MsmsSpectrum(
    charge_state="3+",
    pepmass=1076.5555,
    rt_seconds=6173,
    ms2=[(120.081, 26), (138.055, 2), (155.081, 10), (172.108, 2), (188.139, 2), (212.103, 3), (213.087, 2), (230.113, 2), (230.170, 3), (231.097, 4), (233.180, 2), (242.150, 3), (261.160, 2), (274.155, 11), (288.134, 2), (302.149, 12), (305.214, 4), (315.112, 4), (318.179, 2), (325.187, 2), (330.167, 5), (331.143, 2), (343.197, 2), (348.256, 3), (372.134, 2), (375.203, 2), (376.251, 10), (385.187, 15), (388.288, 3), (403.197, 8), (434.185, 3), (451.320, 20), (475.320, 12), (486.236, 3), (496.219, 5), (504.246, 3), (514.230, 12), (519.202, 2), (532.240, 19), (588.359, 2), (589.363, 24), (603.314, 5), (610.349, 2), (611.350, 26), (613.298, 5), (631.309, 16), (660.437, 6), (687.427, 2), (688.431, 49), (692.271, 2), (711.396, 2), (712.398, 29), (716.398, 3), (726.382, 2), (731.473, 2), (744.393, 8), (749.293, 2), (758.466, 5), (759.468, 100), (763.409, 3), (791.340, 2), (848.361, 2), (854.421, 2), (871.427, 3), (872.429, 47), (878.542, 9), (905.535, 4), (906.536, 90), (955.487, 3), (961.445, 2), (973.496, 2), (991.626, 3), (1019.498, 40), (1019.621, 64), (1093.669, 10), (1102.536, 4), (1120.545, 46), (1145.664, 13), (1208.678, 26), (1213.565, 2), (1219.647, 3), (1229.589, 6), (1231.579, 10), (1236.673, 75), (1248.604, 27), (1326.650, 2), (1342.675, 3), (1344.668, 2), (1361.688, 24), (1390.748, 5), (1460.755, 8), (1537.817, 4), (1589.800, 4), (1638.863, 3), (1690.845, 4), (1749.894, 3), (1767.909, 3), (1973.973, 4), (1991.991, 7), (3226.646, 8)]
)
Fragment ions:
759.468	b(5)
906.536	b(6)
1236.673	b(9)
1019.621	b(7)
688.431	b(4)
872.429	y(4)
1120.545	y(6)
1019.498	y(5)
712.398	y(3)
1248.604	y(7)
611.350	y(2)
120.081	imm(F)
1208.678	a(9)
1361.688	y(8)
589.363	b(3)
451.320	y(1)
532.240	int. PGFTE
631.309	int. PGFTEV
475.320	b(2)
302.149	int. PGF
155.081	int. PG
1231.579	y(7)-NH3
376.251	b(1)
878.542	a(6)
403.197	int. PGFT
1460.755	y(9)
1991.991	y(14)
660.437	a(4)
330.167	int. TEV
1390.748	b(11)
1690.845	y(11)
1973.973	y(14)-H2O
231.097	int. TE
305.214	tag ion
1589.800	y(10)
1102.536	y(6)-H2O
1537.817	b(12)
315.112	int. GC(+57.02)P
991.626	a(7)
348.256	a(1)
1638.863	b(13)
1749.894	b(14)-H2O
242.150	int. LQ
1767.909	b(14)
1219.647	b(9)-NH3
212.103	int. QT-H2O
854.421	y(4)-H2O
731.473	a(5)
343.197	int. LQT
318.179	int. VAF
325.187	int. LQT-H2O
331.143	int. LGC(+57.02)
372.134	int. GC(+57.02)PG
213.087	int. TE-H2O
230.113	int. QT
261.160	int. FL
1344.668	y(8)-NH3
Proposed sequence: (+304.21)-AVNVAFLGC(+57.02)PGFTEVLQTFC(+57.02)TC(+57.02)K(+304.21) (prob. 99%)
Calculated mass: 3226.6474 Da | Matched intensity: 84% | Backbone bonds with an ion: 20 of 22 | Source protein: D-2-hydroxyglutarate dehydrogenase, mitochondrial (D2hgdh, A6JR40) | Species: Rattus norvegicus | Measured neutral mass: 3226.645 Da

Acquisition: The material is from Rattus norvegicus. Enzyme used for proteolysis: trypsin. Instrument = Q Exactive HF.